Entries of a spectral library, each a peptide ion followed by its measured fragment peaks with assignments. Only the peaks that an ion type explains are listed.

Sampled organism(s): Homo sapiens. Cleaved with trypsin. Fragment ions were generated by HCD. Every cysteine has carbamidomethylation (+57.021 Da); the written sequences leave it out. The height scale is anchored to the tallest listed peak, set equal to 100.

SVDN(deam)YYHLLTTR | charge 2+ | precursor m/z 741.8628
110.071 5 imm H
136.076 27 imm Y
158.092 2 y1-17
159.113 100 a2
175.119 19 y1
187.108 43 b2
199.180 3 internal LL-28
215.137 2 internal LT
227.176 4 internal LL
231.060 3 internal DN(deam)
251.103 8 internal N(deam)Y-28
276.166 20 y2
279.098 3 internal N(deam)Y
302.134 13 b3
360.185 4 y3-17
377.213 70 y3
394.124 12 internal DN(deam)Y
399.150 12 b4-18
417.161 27 b4
490.297 79 y4
533.793 4 y8^2
552.232 10 a5
562.212 17 b5-18
580.226 13 b5
591.301 10 y9^2
603.382 77 y5
648.816 10 y10^2
725.279 5 b6-18
732.860 4 prec-18^2
852.356 9 a7
862.342 5 b7-18
880.348 17 b7
903.502 66 y7
993.431 25 b8
1066.559 18 y8
1106.516 14 b9
1181.597 9 y9
1296.622 36 y10
P(correct): 0.99

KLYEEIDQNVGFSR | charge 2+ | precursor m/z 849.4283
136.076 98 imm Y
158.093 19 y1-17
175.119 81 y1
214.191 53 a2
224.176 74 b2-18
225.160 39 b2-17
242.186 78 b2
245.126 22 y2-17
262.152 36 y2
377.258 31 a3
387.239 57 b3-18
405.249 59 b3
406.201 17 internal LYE
409.223 16 y3
422.155 62 internal YEE
466.241 100 y4
516.289 17 b4-18
534.301 19 b4
P(correct): 0.99